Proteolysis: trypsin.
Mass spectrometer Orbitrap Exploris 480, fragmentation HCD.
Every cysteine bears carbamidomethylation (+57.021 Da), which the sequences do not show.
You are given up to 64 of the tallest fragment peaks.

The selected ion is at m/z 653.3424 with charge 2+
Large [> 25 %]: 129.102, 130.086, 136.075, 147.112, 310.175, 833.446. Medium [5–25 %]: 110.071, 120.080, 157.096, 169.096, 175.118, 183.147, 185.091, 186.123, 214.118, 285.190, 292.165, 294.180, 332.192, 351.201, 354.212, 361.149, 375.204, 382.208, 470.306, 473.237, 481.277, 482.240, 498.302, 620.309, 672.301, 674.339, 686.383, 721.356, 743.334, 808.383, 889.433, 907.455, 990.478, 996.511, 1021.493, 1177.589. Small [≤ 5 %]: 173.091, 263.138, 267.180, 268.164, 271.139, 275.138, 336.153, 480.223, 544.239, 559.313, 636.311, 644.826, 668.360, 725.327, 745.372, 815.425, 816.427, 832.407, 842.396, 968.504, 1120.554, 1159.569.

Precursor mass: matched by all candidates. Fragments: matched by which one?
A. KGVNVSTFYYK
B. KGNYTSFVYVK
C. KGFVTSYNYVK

A, KGVNVSTFYYK.

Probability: 99%
Peak annotations: 120.080 imm. F; 129.102 y_1-H2O; 130.086 y_1-NH3; 136.075 imm. Y; 147.112 y_1; 157.096 internal-GV; 169.096 b_2-NH3; 186.123 b_2; 214.118 internal-VN; 267.180 b_3-H2O; 268.164 b_3-NH3; 271.139 internal-GVN; 285.190 b_3; 292.165 y_2-H2O; 310.175 y_2; 336.153 internal-STF; 382.208 b_4-NH3; 470.306 a_5; 473.237 y_3; 481.277 b_5-NH3; 498.302 b_5; 620.309 y_4; 644.826 parent-NH3^2; 668.360 b_7-H2O; 686.383 b_7; 721.356 y_5; 808.383 y_6; 816.427 b_8-NH3; 833.446 b_8; 889.433 y_7-H2O; 907.455 y_7; 996.511 b_9; 1021.493 y_8; 1120.554 y_9; 1159.569 b_10; 1177.589 y_10
Probably mixed in: SPMVEQAVQTGSADNLNAK, 3+, precursor 653.98. Ions: 185.091 b_2; 332.192 y_3; 544.239 b_5; 559.313 y_5; 672.301 b_6; 743.334 b_7; 832.407 y_8; 990.478 y_10